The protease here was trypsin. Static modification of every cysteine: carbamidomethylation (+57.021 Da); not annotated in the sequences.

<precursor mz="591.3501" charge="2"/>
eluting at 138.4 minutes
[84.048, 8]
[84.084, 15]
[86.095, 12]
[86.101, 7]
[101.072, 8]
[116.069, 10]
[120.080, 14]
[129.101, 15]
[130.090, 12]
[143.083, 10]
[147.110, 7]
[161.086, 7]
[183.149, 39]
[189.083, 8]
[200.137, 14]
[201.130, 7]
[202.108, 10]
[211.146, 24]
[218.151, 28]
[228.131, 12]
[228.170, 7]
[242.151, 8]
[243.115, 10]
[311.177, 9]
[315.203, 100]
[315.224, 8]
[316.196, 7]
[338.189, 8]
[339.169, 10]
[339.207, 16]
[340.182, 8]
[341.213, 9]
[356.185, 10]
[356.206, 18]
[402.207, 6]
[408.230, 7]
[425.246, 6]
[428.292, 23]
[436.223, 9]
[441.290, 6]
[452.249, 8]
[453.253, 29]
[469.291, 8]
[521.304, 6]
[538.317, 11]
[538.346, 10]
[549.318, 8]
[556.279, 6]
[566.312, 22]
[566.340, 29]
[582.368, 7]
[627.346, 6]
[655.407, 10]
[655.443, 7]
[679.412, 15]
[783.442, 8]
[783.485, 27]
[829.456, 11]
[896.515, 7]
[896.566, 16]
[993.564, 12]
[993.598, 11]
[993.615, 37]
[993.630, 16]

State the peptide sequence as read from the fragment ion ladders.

The precursor appears at m/z 591.3501 with charge 2+; its neutral mass is 1180.686 Da.

The y series goes from the C-terminus, and its starting value is water plus a proton (19.018):
y1 147.110: +128.092 = K
y2 218.151: +71.041 = A
y3 315.203: +97.052 = P
y4 428.292: +113.089 = L/I
y6 655.407: +227.115 = perhaps L/I + N, or Q + V (order unknown)
y7 783.485: +128.078 = Q
y8 896.566: +113.081 = L/I
y9 993.615: +97.049 = P
Last y ion to whole peptide (MH+): 188.08 = perhaps G + M, or S + T (order unknown)

Partial sequence: [188.08]PLQ[227.115]LPAK. Read L as L or I.

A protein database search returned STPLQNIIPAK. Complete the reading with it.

188.08 = ST (calculated 188.080)
227.115 = NI (calculated 227.127)
Calculated mass 1180.682 Da; observed 1180.686 Da.

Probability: 0.99
Fragment ions: 147.110 (y1) | 218.151 (y2) | 315.203 (y3) | 428.292 (y4) | 655.407 (y6) | 783.485 (y7) | 896.566 (y8) | 993.615 (y9) | 189.083 (b2) | 129.101 (y1-H2O) | 130.090 (y1-NH3) | 200.137 (y2-H2O) | 201.130 (y2-NH3) | 161.086 (a2) | 339.207 (int(PLQ)) | 453.253 (int(PLQN)) | 566.340 (int(PLQNI)) | 679.412 (int(PLQNII)) | 84.084 (K-NH3 immonium) | 86.095 (L/I immonium) | 101.072 (Q immonium)